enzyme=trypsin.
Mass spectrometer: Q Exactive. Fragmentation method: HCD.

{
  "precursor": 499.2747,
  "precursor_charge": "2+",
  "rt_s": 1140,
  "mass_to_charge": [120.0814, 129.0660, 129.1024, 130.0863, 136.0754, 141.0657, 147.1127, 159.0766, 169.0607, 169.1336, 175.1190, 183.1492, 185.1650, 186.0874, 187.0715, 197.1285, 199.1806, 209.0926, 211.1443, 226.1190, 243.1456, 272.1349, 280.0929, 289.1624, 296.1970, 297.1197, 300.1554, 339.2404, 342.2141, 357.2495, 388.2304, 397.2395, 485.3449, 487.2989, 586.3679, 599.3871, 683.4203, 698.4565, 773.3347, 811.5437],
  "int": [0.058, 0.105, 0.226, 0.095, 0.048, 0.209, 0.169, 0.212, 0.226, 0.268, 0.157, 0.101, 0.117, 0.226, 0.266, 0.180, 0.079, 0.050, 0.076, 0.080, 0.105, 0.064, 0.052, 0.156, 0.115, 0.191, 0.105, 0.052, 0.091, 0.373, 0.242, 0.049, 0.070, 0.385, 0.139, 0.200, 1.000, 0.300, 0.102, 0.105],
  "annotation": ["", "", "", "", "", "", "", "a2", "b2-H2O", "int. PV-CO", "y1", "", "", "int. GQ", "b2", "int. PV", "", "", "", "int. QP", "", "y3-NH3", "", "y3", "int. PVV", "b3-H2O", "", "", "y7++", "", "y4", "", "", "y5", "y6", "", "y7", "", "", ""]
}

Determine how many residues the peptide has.
Peptide length = 10 residues.

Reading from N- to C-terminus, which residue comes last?
Arginine, i.e. R.

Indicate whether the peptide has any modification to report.
Modifications to report: none.

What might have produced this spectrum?
EGQPVVVGGR, 99%

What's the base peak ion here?
m/z 683.4203 = y7; the last 7 residues (PVVVGGR), charge 1+.